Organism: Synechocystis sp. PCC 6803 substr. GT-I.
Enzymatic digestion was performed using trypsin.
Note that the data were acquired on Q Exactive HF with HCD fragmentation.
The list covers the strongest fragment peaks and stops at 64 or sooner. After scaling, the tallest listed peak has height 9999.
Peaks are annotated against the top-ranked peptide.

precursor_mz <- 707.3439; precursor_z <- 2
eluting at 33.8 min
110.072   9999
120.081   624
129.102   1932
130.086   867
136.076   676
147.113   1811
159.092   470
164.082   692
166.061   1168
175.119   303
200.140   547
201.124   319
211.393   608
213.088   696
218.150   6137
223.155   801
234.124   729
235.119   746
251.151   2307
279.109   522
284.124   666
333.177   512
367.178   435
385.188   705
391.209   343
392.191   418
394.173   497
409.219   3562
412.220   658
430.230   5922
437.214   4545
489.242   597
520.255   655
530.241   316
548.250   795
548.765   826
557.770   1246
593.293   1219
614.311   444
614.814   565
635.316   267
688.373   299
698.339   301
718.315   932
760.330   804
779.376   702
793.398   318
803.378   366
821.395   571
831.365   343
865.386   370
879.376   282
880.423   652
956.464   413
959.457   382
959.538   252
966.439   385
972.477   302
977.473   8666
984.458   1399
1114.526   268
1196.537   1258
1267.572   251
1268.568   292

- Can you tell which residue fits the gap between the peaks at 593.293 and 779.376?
  The residue matching the gap of 186.083 is tryptophan (W), residue mass 186.079.

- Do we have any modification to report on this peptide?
  No modification to report.

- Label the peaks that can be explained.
  - 110.07: imm H
- 129.10: y1-H2O
- 130.09: y1-NH3
- 136.08: imm Y
- 147.11: y1
- 159.09: imm W
- 200.14: y2-H2O
- 201.12: y2-NH3
- 213.09: internal PD
- 218.15: y2
- 223.16: internal IH-CO
- 235.12: internal HP
- 251.15: internal IH
- 284.12: internal PDA
- 333.18: y3
- 367.18: internal PTW-H2O
- 385.19: internal PTW
- 409.22: a4
- 412.22: y4-H2O
- 430.23: y4
- 437.21: b4
- 489.24: y8²⁺
- 548.25: internal PTWY
- 548.77: y9-H2O²⁺
- 557.77: y9²⁺
- 593.29: y5
- 614.31: y10²⁺
- 614.81: y10²⁺+i
- 635.32: b6
- 698.34: parent-H2O²⁺
- 760.33: internal PTWYPD
- 779.38: y6
- 793.40: a7
- 803.38: b7-H2O
- 821.40: b7
- 880.42: y7
- 956.46: a8
- 959.46: y8-H2O
- 966.44: b8-H2O
- 977.47: y8
- 984.46: b8
- 1114.53: y9
- 1196.54: b10
- 1267.57: b11
- 1268.57: b11+i

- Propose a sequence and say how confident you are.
  ADIHPTWYPDAK (high, 99%)

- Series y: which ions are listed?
  y1, y2, y3, y4, y5, y6, y7, y8, y9 and y10.

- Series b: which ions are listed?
  b4, b6, b7, b8, b10 and b11.

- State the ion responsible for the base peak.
  The annotation at m/z 110.072 is imm H, which stands for the immonium ion of histidine.